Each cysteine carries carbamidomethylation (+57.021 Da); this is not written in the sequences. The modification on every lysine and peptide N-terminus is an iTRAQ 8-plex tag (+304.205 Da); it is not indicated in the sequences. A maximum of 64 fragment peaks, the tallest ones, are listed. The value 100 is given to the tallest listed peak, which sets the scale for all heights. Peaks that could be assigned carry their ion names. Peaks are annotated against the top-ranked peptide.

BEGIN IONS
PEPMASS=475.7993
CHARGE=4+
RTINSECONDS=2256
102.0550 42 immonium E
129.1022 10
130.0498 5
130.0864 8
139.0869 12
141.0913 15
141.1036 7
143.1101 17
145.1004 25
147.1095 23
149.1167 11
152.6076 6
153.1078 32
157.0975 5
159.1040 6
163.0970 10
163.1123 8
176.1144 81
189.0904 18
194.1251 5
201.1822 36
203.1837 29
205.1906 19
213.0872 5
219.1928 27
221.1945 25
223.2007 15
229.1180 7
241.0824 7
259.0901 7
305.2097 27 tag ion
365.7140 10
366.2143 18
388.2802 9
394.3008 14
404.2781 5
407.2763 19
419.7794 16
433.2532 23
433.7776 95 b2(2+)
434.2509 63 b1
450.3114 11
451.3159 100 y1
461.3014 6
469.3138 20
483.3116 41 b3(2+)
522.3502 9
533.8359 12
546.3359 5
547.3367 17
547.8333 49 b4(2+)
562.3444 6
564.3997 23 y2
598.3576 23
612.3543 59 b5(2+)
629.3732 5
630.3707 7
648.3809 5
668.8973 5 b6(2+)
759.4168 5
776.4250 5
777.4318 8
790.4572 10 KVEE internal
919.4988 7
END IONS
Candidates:
  EKVEELIK (99%)
Formula: C65[13C]21H150N19[15N]3O24
Error: -6.7 ppm
Matched intensity: 41%
Observed mass: 1899.168 Da

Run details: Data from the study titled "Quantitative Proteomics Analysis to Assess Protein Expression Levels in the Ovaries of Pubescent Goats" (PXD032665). The sample was prepared from Capra hircus. Experimental condition: strain: Anhui white goat; material: ovary; itraq mix: prepubertal and pubertal ovaries. Proteolysis: trypsin. Acquired on Q Exactive HF.